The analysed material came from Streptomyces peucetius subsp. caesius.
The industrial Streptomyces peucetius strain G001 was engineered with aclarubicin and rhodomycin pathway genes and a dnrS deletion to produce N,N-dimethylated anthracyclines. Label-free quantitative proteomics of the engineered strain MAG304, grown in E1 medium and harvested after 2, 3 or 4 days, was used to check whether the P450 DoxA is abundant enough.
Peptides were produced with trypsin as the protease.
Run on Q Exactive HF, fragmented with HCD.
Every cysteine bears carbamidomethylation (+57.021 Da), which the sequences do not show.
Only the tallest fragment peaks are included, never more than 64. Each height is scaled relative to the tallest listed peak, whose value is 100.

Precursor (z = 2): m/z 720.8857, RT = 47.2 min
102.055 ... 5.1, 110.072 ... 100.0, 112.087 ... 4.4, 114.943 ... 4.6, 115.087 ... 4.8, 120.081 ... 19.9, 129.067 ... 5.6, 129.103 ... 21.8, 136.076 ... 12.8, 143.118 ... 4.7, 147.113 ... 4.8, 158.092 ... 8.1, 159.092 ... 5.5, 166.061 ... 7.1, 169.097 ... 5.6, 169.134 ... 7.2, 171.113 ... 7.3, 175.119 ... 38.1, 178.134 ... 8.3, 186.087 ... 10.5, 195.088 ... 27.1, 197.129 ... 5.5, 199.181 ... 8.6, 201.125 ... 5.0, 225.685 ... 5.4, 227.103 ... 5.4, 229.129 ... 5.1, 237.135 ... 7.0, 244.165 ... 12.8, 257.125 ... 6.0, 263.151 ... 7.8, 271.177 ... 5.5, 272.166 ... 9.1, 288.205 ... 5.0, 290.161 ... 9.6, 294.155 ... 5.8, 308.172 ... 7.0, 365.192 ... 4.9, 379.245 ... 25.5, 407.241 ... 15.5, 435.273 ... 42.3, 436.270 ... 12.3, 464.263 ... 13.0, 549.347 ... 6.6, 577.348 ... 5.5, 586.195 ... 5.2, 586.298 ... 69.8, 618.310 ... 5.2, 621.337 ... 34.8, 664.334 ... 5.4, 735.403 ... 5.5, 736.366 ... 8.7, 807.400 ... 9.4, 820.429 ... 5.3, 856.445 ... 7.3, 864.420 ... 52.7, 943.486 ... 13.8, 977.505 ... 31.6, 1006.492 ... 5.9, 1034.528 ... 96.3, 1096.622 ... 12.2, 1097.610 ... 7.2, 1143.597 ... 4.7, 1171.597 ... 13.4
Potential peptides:
- LGVHGLGADADFLR (confidence 0.70)
- IGVHGLGADADFLR (confidence 0.25)
I/L variants: identical fragment masses.
Fragment assignments under the best match: imm H (110.072); imm R-NH3 (112.087); imm F (120.081); internal GA (129.067); a2 (143.118); y1-NH3 (158.092); b2 (171.113); y1 (175.119); internal HG (195.088); internal VH (237.135); y2-NH3 (271.177); y2 (288.205); internal GVH (294.155); internal HGL (308.172); internal HGLG (365.192); a4 (379.245); b4 (407.241); y3 (435.273); a5 (436.270); b5 (464.263); b6 (577.348); y11^2 (586.298); y5 (621.337); y13^2 (664.334); y6 (736.366); y7 (807.400); b9 (820.429); y8 (864.420); y9 (977.505); b11 (1006.492); y10 (1034.528); y11 (1171.597)